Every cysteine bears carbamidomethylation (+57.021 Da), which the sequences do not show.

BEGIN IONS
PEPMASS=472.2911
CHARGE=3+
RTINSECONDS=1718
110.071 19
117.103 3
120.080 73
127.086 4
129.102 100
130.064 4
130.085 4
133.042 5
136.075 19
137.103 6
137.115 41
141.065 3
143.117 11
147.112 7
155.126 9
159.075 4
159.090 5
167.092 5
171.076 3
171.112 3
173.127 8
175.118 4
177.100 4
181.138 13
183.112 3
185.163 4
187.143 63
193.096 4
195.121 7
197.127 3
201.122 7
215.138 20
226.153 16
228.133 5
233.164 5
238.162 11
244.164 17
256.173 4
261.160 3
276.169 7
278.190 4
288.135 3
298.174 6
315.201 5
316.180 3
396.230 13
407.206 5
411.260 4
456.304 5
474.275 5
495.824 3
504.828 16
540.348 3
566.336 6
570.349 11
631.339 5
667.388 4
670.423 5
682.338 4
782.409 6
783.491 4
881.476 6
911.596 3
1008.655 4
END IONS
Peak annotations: 120.08 Imm-F, 129.10 y(1)-H2O, 130.09 y(1)-NH3, 147.11 y(1), 226.15 y(2)-H2O, 244.16 y(2), 276.17 b(2), 298.17 y(3)-NH3, 315.20 y(3), 407.21 b(3), 456.30 y(8)(2+), 504.83 y(9)(2+), 570.35 y(10)(2+), 670.42 y(6), 911.60 y(8), 1008.66 y(9)
What it could be:
1) FKMPKLNIKAPK (very strong, 99%)
Modified residues: none | Elemental formula: C67H115N17O14S | Calculated monoisotopic mass: 1413.8530 Da | Precursor error: -1.1 ppm | Share of listed intensity explained: 42% | Protein's organism: Homo sapiens | Measured neutral mass: 1413.851 Da | Residues whose order the peaks leave open: F1-K2, K5-L6, N7-K9

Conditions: Source organism: Homo sapiens. Experimental condition: material: primary proximal tubular epithelial cells; method: SILAC spike-in (heavy reference), Q Exactive. Fragment ions were generated by HCD.